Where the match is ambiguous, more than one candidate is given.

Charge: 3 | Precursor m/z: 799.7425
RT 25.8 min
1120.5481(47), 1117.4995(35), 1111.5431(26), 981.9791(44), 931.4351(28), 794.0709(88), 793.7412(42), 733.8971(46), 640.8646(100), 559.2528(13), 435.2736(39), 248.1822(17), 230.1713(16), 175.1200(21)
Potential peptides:
#1 [TMT6plex]-DRGEEDADGSK[TMT6plex]TQDLFR | 90%
Mods: a TMT 6/10/11-plex tag on the N-terminus and a TMT 6/10/11-plex tag on K11
Chemical formula: C94[13C]8H163N27[15N]2O37
Bonds covered: 4 of 16
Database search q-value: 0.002
Taxon: Homo sapiens
Precursor neutral mass: 2396.206 Da
Order not shown by the fragments: D1-D6, A7-D8, G9-D14, L15-F16
Annotated peaks: 640.8646: y9 2+; 794.0709: parent-NH3 3+; 733.8971: y11 2+; 981.9791: b14 2+; 793.7412: parent-H2O 3+; 435.2736: y3; 1117.4995: b8; 931.4351: b6; 175.1200: y1; 230.1713: intact tag; 559.2528: b8 2+

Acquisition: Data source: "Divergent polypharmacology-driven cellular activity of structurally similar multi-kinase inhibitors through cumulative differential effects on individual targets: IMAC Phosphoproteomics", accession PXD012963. The sample comes from Homo sapiens. Proteins were proteolysed with trypsin. The data come from Q Exactive.